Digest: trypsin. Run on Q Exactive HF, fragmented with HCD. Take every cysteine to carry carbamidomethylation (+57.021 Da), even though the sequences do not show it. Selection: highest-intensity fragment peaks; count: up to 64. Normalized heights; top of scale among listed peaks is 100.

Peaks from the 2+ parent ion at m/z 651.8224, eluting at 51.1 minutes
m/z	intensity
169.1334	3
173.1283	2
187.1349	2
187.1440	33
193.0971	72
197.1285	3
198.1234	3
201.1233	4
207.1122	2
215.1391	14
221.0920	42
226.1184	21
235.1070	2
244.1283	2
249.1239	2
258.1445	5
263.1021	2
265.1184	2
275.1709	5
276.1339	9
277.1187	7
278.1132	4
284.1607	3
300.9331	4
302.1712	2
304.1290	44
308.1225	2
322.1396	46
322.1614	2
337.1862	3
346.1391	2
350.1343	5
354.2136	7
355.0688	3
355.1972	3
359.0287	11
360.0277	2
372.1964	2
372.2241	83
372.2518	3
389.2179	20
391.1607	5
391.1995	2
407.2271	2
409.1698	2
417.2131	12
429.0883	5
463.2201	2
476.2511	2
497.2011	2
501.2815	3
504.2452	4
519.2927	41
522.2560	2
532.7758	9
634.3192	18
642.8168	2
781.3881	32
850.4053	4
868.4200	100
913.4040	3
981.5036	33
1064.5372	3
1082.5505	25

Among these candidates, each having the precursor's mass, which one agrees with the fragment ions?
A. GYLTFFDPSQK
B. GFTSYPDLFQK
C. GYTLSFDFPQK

Best fit: C
Ion matches (b and y): 4 for A, 1 for B and 12 for C.

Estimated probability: 99%
Peak annotations: int(LS-CO) = 173.1283, int(TL-CO) = 187.1440, a2 = 193.0971, int(TL-H2O) = 197.1285, int(PQ-CO) = 198.1234, int(LS) = 201.1233, int(SF-CO) = 207.1122, int(TL) = 215.1391, b2 = 221.0920, int(PQ) = 226.1184, int(SF) = 235.1070, y2-NH3 = 258.1445, int(FD) = 263.1021, int(YT) = 265.1184, y2 = 275.1709, int(TLS-H2O) = 284.1607, int(TLS) = 302.1712, b3-H2O = 304.1290, b3 = 322.1396, int(SFD) = 350.1343, y3-H2O = 354.2136, y3-NH3 = 355.1972, y3 = 372.2241, y6 2+ = 391.1995, b4-H2O = 417.2131, int(LSFD) = 463.2201, int(SFDF) = 497.2011, y4-H2O = 501.2815, b5-H2O = 504.2452, y4 = 519.2927, b5 = 522.2560, y9-H2O 2+ = 532.7758, y5 = 634.3192, p-H2O 2+ = 642.8168, y6 = 781.3881, y7-H2O = 850.4053, y7 = 868.4200, b8-H2O = 913.4040, y8 = 981.5036, y9-H2O = 1064.5372, y9 = 1082.5505